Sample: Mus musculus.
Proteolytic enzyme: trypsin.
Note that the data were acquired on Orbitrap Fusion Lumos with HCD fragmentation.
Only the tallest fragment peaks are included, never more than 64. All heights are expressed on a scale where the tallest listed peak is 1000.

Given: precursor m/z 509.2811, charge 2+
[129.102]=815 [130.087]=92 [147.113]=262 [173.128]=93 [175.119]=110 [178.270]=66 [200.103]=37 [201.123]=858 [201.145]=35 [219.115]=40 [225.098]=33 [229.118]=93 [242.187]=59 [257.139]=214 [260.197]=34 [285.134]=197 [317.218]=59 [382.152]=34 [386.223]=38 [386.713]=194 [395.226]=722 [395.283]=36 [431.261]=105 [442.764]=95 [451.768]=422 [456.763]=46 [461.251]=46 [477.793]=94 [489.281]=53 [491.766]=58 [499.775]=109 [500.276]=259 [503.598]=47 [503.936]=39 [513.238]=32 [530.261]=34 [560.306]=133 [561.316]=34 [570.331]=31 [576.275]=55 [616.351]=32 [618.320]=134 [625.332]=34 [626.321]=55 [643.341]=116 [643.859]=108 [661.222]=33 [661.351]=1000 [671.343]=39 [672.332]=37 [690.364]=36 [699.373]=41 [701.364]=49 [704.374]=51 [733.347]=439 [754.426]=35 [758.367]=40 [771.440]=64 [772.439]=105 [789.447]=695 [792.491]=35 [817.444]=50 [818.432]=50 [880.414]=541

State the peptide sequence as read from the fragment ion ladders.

A neutral mass of 1016.548 Da follows from the precursor at m/z 509.2811 with charge 2+.

y series, read from the C-terminus, beginning at water plus a proton (19.018):
y1 147.113: +128.095 = K
y2 260.197: +113.084 = L/I
y3 317.218: +57.021 = G
y4 431.261: +114.043 = N
y5 560.306: +129.045 = E
y6 661.351: +101.045 = T
y7 789.447: +128.096 = K
Last y ion to whole peptide (MH+): 228.11 = a gap consistent with D + L/I, or E + V, or M + P

b ladder, read from the N-terminal end, beginning with a proton (1.007):
b2 229.118: +228.111 = a gap consistent with D + L/I, or E + V, or M + P
b? 758.367: +529.249 = residues left unassigned
The gap from the last b ion to the whole peptide (MH+, less water) is 241.18, which corresponds to a gap consistent with K + L/I

Together the steps give [228.111 Da]KTENGLK, with each open stretch written as its mass. Leu and Ile weigh the same, so both are written L.

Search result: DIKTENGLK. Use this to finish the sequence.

The gap of 228.111 is DI, calculated 228.111.
Peptide mass: 1016.550 Da (calculated).

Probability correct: 99%
Fragment ions: 129.102 (y1-H2O+), 130.087 (y1-NH3+), 147.113 (y1+), 201.123 (a2+), 229.118 (b2+), 242.187 (y2-H2O+), 260.197 (y2+), 317.218 (y3+), 386.223 (y7-H2O++), 386.713 (y7-NH3++), 395.226 (y7++), 431.261 (y4+), 442.764 (y8-H2O++), 451.768 (y8++), 500.276 (prec-H2O++), 560.306 (y5+), 643.341 (y6-H2O+), 661.351 (y6+), 758.367 (b7+), 771.440 (y7-H2O+), 789.447 (y7+)
Apparently also in the isolation window: HFDETVNR (2+, m/z 509.24): 175.119 (y1+), 285.134 (b2+), 489.281 (y4+), 618.320 (y5+), 733.347 (y6+), 880.414 (y7+)